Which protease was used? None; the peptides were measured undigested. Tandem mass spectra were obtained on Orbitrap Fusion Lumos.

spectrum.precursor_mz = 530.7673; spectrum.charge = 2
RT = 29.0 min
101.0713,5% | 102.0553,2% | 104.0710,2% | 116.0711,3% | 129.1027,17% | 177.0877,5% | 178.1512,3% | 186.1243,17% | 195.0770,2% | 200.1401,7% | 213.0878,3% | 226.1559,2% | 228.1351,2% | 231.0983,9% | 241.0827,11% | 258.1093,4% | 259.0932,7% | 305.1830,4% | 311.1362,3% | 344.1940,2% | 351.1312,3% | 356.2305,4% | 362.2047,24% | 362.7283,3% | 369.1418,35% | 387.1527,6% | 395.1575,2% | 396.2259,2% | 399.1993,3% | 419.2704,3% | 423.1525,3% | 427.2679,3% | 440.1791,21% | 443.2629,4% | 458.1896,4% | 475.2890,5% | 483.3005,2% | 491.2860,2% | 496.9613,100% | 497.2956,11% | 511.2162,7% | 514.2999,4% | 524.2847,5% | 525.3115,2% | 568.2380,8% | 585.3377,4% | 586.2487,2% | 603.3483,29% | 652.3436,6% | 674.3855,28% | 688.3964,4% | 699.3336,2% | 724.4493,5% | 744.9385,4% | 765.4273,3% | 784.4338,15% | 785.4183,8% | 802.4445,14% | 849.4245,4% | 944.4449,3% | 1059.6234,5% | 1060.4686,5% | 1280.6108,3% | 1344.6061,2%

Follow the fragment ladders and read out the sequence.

The uncharged mass of the precursor at m/z 530.7673 (2+) is 1059.520 Da.

Series: y; read from: C-terminus; start: water plus a proton (19.018):
y2 177.0877: +158.0699 = a mass that would fit A + S, or G + T
y3 305.1830: +128.0953 = K
y4 362.2047: +57.0217 = G
y5 475.2890: +113.0843 = L/I
y ion 603.3483: +128.0593 = a mass that would fit Q, or A + G
y ion 674.3855: +71.0372 = A
y ion 802.4445: +128.0590 = Q
Gap between the last y ion and the whole peptide (MH+): 258.08 = tentatively E + E

b ions, from the N-terminus, starting at a proton (1.007):
b2 259.0932: +258.0859 = tentatively E + E
b3 387.1527: +128.0595 = Q
b4 458.1896: +71.0369 = A
b ion 586.2487: +128.0591 = a mass that would fit Q, or A + G
b ion 699.3336: +113.0849 = L/I

These singly charged ions give only part of the sequence: <258.0859>QA<128.0591>LGK<158.0699>. Leu and Ile weigh the same, so both are written L.

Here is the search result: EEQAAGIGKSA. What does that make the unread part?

- EE: calculated 258.085, observed 258.0859
- AG: calculated 128.059, observed 128.0591
- SA: calculated 158.069, observed 158.0699
The whole peptide comes to 1059.520 Da, against 1059.520 measured.

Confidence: 0.99
Marked peaks: 101.07 = immonium Q | 102.06 = a1 | 177.09 = y2 | 186.12 = int(GK) | 228.14 = int(GIG) | 231.10 = a2 | 241.08 = b2-H2O | 258.11 = int(EQ) | 259.09 = b2 | 305.18 = y3 | 344.19 = y4-H2O | 356.23 = int(GIGK) | 362.20 = y4 | 369.14 = b3-H2O | 387.15 = b3 | 440.18 = b4-H2O | 458.19 = b4 | 475.29 = y5 | 511.22 = b5-H2O | 514.30 = y6-H2O | 568.24 = b6-H2O | 585.34 = y7-H2O | 586.25 = b6 | 603.35 = y7 | 674.39 = y8 | 699.33 = b7 | 784.43 = y9-H2O | 785.42 = y9-NH3 | 802.44 = y9